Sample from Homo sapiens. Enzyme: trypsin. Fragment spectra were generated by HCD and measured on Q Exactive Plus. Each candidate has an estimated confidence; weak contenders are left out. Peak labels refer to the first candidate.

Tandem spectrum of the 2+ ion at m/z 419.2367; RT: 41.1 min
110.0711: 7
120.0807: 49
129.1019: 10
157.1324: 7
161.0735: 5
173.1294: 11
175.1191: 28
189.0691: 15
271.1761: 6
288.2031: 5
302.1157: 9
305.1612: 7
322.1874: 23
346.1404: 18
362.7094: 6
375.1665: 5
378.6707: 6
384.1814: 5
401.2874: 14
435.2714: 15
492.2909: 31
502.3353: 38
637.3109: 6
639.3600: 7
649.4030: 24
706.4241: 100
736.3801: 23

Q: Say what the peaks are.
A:
120.0807  Imm-F
161.0735  a2+
175.1191  y1+
189.0691  b2+
271.1761  y2-NH3+
288.2031  y2+
401.2874  y3+
502.3353  y4+
649.4030  y5+
706.4241  y6+

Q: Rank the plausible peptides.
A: MGFTIIR - 0.99

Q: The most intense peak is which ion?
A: It is y6+ at m/z 706.4241: the last 6 residues (GFTIIR), charge 1+.

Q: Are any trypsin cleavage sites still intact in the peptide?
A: No.

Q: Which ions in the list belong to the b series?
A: b2.